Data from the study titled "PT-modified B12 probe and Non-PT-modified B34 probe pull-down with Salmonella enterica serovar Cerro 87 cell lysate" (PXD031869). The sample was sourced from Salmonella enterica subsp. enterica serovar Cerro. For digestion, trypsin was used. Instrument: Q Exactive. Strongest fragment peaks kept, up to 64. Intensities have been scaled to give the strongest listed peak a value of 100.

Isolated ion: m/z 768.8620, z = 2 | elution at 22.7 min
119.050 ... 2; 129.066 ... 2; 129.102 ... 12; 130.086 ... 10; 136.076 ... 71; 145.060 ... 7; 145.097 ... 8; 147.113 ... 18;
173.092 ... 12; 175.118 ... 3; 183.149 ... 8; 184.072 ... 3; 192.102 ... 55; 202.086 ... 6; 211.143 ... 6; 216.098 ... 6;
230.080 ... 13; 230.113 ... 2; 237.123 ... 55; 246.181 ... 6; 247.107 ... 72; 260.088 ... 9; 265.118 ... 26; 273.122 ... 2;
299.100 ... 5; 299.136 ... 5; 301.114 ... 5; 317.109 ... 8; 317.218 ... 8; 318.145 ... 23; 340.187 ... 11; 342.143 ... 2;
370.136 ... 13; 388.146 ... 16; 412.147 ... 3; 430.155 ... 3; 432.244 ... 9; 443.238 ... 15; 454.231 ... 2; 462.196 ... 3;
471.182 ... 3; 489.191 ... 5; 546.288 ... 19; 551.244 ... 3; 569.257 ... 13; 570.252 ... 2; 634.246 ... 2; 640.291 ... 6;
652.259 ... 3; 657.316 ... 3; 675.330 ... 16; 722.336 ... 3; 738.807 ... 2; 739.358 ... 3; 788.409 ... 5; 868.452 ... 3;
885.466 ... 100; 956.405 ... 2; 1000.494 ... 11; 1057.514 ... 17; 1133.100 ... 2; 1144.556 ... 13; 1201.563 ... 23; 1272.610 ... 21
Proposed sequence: YTAGSGDPLENDAVK
Certainty: 99%
Modified residues: none | Precursor error: -0.6 ppm | Intensity explained: 81% | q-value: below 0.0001 | Taxon: Salmonella enterica | Neutral mass: 1535.709 Da | Order not fixed by the main ion series: Y1-T2
Assignments: 885.466 y8+; 247.107 b2-H2O+; 136.076 immonium Y; 237.123 a2+; 265.118 b2+; 1201.563 y12+; 318.145 b3-H2O+; 1272.610 y13+; 546.288 y5+; 147.113 y1+; 1057.514 y10+; 675.330 y6+; 443.238 y8++; 569.257 int. PLEND; 1144.556 y11+; 173.092 int. TA; 129.102 y1-H2O+; 340.187 int. PLE; 1000.494 y9+; 130.086 y1-NH3+; 432.244 y4+; 260.088 int. SGD; 183.149 int. PL-CO; 317.218 y3+; 145.097 int. TA-CO; 317.109 int. GSGD; 145.060 int. GS; 216.098 int. AGS; 246.181 y2+; 640.291 int. PLENDA; 211.143 int. PL; 788.409 y7+; 301.114 int. NDA; 430.155 int. ENDA; 462.196 b5-H2O+; 652.259 b7+; 657.316 y6-H2O+; 230.113 int. TAG; 454.231 int. PLEN; 634.246 b7-H2O+; 129.066 int. AG; 273.122 int. AGSG